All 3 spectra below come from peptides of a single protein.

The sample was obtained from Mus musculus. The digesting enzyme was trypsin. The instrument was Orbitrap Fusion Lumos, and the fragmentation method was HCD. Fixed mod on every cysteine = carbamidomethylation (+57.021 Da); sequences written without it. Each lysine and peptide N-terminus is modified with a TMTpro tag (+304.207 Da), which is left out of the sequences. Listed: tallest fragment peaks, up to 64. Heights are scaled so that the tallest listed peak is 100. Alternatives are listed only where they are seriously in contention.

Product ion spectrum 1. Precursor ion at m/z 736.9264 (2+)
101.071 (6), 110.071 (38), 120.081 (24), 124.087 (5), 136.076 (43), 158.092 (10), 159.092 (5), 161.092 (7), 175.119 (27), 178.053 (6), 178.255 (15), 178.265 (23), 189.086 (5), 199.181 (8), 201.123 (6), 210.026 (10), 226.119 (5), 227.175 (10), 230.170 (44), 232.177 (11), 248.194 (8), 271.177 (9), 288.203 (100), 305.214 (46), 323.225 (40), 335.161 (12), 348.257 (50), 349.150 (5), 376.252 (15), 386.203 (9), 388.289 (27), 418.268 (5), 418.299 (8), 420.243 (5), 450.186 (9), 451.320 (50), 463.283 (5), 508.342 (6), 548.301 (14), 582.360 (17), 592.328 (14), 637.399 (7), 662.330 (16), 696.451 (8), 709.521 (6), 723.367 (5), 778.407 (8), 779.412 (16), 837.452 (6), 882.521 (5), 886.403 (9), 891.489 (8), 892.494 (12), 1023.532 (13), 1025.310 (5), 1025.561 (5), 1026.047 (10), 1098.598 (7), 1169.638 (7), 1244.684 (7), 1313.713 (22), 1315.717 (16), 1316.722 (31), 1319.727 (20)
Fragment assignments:
348.257 a1
451.320 y1
305.214 whole tag
582.360 y2
376.252 b1
592.328 b3
891.489 b5
778.407 b4
463.283 b2
159.092 Imm-W
Putative peptide: ASEWLMK
Confidence: 0.98
Also possible: n/a

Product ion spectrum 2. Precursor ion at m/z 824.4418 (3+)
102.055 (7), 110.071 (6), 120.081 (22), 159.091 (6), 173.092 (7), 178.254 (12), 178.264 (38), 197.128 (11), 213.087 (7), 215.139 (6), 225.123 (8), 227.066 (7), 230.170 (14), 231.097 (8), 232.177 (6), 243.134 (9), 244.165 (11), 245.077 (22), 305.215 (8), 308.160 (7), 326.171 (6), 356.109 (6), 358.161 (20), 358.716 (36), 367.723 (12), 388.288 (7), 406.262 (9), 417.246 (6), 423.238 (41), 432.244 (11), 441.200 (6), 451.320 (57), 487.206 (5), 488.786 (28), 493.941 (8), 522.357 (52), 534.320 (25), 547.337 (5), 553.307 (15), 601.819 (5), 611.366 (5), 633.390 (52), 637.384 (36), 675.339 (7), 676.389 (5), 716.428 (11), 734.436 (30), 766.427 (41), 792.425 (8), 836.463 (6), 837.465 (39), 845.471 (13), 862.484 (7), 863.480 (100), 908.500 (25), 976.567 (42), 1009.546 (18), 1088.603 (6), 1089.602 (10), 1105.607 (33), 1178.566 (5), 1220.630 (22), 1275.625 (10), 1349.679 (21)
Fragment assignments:
863.480 b5
451.320 y1
522.357 y2
633.390 b3
976.567 b6
766.427 y4
837.465 y5
637.384 y3
1105.607 b7
734.436 b4
908.500 y6
534.320 b2
1220.630 b8
245.077 int ED
1349.679 b9
358.161 int LED
1009.546 y7
553.307 y8-NH3^2
845.471 b5-H2O
197.128 int LT-H2O
716.428 b4-H2O
406.262 b1
243.134 int EL
305.215 whole tag
225.123 int EL-H2O
231.097 int TE
173.092 int TA
227.066 int ED-H2O
213.087 int TE-H2O
102.055 Imm-E
675.339 y10-NH3^2
215.139 int LT
487.206 int ELED
Putative peptide: TQVTELEDELTAAEDAK
Confidence: 0.99
Also possible: n/a

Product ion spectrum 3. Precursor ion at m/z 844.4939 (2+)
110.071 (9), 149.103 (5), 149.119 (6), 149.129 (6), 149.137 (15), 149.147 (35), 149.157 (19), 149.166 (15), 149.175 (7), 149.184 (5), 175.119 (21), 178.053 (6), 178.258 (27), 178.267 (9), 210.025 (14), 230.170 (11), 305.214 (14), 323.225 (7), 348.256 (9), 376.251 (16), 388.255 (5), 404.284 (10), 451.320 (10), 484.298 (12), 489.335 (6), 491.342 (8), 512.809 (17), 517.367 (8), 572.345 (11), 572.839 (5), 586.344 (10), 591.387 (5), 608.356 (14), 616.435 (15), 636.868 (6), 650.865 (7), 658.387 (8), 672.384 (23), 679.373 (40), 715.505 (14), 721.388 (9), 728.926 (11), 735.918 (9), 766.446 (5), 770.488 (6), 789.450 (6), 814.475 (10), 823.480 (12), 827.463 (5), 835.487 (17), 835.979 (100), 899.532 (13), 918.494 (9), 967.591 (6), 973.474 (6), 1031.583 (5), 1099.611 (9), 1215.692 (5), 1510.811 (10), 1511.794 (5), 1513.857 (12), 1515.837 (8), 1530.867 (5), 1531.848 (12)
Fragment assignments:
835.979 precursor-NH3^2
672.384 b9^2
175.119 y1
835.487 precursor-H2O^2
608.356 b8^2
305.214 whole tag
899.532 y8
1513.857 b11
728.926 b10^2
572.345 b2-NH3
1099.611 y10
918.494 b5
770.488 y7
789.450 b4
572.839 b7^2
1215.692 b8
1031.583 b6
Putative peptide: QRAEELLAQLGR
Confidence: 0.99
Also possible: n/a

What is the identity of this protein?
Myosin-14 (Myh14, Q6URW6).